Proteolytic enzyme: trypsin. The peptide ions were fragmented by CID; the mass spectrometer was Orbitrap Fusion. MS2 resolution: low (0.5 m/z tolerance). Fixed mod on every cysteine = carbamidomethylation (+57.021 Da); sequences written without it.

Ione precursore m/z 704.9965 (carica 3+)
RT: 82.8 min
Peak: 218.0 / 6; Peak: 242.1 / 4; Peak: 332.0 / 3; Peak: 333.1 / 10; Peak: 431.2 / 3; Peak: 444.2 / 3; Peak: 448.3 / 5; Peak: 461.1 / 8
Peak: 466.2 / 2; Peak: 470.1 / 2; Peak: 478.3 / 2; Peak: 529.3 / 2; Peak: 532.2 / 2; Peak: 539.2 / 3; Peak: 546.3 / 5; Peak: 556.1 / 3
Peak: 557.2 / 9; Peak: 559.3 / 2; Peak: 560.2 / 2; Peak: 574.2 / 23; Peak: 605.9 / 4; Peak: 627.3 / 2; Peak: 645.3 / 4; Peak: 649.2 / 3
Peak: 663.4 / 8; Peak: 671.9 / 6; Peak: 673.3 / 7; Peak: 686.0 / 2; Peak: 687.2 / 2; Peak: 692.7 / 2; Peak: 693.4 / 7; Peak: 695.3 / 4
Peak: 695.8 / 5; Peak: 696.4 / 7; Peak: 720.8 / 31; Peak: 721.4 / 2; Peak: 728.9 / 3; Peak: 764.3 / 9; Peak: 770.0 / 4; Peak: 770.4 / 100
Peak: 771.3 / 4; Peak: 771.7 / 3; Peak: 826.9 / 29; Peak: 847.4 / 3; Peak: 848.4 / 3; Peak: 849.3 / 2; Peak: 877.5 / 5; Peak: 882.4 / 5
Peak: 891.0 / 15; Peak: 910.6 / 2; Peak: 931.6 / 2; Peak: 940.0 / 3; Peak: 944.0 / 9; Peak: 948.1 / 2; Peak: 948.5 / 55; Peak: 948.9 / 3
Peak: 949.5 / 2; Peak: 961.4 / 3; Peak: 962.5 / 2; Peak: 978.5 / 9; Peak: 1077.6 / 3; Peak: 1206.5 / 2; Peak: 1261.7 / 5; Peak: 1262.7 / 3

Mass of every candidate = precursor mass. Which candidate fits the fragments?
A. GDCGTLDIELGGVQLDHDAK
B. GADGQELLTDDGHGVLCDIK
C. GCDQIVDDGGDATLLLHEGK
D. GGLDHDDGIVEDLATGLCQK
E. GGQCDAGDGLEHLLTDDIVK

C. Looking at matched b and y ions, we get 7 for A, 2 for B, 15 for C, 2 for D and 2 for E.

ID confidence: almost certain, 99%
Identified fragments:
333.1 → y3+ +EGK
696.4 → y6+ +LLH
910.6 → y8+ +TL
605.9 → y12++
663.4 → y13++ +D
720.8 → y14++ +D
770.4 → y15++ +V
826.9 → y16++ +I
948.5 → y18++ +DQ
218.0 → b2+ +GC
461.1 → b4+ +DQ
574.2 → b5+ +I
673.3 → b6+ +V
444.2 → b4-NH3+
557.2 → b5-NH3+
645.3 → a6+
891.0 → y17++ or b17++